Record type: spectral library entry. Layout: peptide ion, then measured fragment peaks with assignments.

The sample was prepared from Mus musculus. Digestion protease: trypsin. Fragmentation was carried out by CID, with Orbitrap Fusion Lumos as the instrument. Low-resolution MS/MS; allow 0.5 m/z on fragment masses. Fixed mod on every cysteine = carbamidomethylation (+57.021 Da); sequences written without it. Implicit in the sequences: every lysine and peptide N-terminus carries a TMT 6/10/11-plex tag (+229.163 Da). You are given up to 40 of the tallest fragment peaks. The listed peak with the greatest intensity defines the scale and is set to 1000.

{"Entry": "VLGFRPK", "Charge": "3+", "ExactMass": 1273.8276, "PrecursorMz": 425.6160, "data": {"230.10": 193,"237.19": [126, "y_2++"],"287.09": 41,"301.15": [51, "a_1"],"306.79": 94,"329.16": [91, "b_1"],"344.10": 27,"376.25": [151, "y_1"],"387.77": 144,"401.81": [666, "b_5++"],"405.91": 107,"407.86": 25,"410.84": 33,"414.27": [28, "a_2"],"416.91": 46,"419.61": 29,"442.30": [84, "b_2"],"450.27": [52, "b_6++"],"459.37": 286,"473.36": [871, "y_2"],"474.30": [193, "y_2 M+1"],"499.28": [202, "b_3"],"500.22": [58, "b_3 M+1"],"523.26": 124,"523.89": 40,"550.66": 48,"551.79": 36,"559.14": 1000,"560.10": 764,"560.92": 516,"573.01": 31,"573.98": 40,"574.81": 29,"612.38": [30, "y_3-NH3"],"618.35": 23,"646.37": [110, "b_4"],"647.36": [49, "b_4 M+1"],"663.42": 53,"785.42": [47, "b_5-NH3"],"786.38": [26, "b_5-NH3 M+1"]}}
Chance of being right: 99%

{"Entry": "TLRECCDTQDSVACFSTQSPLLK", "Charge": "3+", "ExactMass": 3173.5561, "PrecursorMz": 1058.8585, "data": {"582.75": [231, "b_7++"],"583.45": 185,"699.53": [943, "y_4"],"700.49": [301, "y_4 M+1"],"755.07": [987, "b_10++"],"786.46": [614, "y_5"],"787.53": [229, "y_5 M+1"],"798.52": [252, "b_11++"],"883.66": [423, "b_13++"],"963.57": [477, "b_14++"],"991.64": 213,"994.75": 188,"1015.59": [293, "y_7"],"1023.06": 206,"1026.07": 251,"1027.09": 510,"1028.48": 186,"1037.22": [308, "b_15++"],"1038.12": 189,"1080.65": [198, "b_16++"],"1102.66": [366, "y_8"],"1103.63": [191, "y_8 M+1"],"1122.33": [197, "b_17-H2O++ or b_17-NH3++"],"1131.17": [239, "b_17++"],"1186.17": [260, "b_18-H2O++"],"1195.22": [719, "b_18++"],"1196.00": 308,"1229.79": [403, "b_19-H2O++"],"1238.81": [1000, "b_19++"],"1239.55": 323,"1249.70": [224, "y_9"],"1343.85": [236, "b_21++"],"1400.43": [239, "b_22++"],"1409.72": [196, "y_10"],"1480.74": [212, "y_11"],"1508.73": [227, "b_10"],"1509.71": 274,"1510.84": 195,"1666.81": [207, "y_13"],"1667.80": [265, "y_13 M+1"]}}
Chance of being right: 99%

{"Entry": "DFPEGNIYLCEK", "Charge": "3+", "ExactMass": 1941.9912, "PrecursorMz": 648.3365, "data": {"333.32": [117, "y_3++"],"376.26": [349, "y_1"],"389.88": [101, "y_4++"],"445.31": [107, "b_6++"],"471.38": [182, "y_5++"],"489.34": 363,"501.76": [524, "b_7++"],"505.31": [258, "y_2"],"583.37": [1000, "b_8++"],"584.41": 101,"586.68": 101,"588.47": 120,"590.22": 121,"612.75": 164,"626.72": 111,"627.34": 177,"630.17": 121,"631.06": 131,"632.37": 109,"635.47": 124,"636.39": 99,"639.55": 180,"663.44": 813,"665.30": [478, "y_3"],"666.41": [102, "y_3 M+1"],"683.98": 108,"688.23": 293,"716.59": 179,"720.10": [112, "b_10++"],"741.94": 111,"778.43": [257, "y_4"],"816.60": 122,"817.21": 154,"884.37": 435,"889.36": [117, "b_6"],"917.35": 99,"941.42": [152, "y_5"],"1002.46": [166, "b_7"],"1003.45": [104, "b_7 M+1"],"1165.54": [131, "b_8"]}}
Chance of being right: 99%